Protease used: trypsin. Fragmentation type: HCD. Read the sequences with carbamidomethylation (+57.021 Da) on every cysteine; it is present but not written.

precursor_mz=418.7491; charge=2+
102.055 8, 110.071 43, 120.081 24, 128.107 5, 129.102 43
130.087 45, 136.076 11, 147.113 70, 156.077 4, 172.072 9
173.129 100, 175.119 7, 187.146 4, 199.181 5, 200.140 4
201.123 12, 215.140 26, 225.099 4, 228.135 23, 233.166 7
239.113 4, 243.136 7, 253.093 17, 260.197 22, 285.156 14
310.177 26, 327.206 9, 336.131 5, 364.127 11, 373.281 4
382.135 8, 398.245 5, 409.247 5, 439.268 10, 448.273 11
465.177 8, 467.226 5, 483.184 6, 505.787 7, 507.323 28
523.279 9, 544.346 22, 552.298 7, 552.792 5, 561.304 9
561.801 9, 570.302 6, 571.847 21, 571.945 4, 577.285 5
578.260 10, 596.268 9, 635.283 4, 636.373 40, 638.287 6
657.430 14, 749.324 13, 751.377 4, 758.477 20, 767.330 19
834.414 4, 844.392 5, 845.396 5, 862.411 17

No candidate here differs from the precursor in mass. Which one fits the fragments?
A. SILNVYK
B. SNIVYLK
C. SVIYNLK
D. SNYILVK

A, namely SILNVYK.

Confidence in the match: 95%
Annotated peaks: 147.113 y1 | 310.177 y2 | 409.247 y3 | 523.279 y4 | 636.373 y5 | 201.123 b2 | 129.102 y1-H2O | 130.087 y1-NH3 | 173.129 a2 | 327.206 internal LNV | 136.076 imm(Y)
Likely co-fragmented peptide: LEDHTIGNLIK, charge 3, m/z 418.24; its peaks: 243.136 b2 | 260.197 y2 | 373.281 y3 | 544.346 y5 | 596.268 b5 | 657.430 y6 | 758.477 y7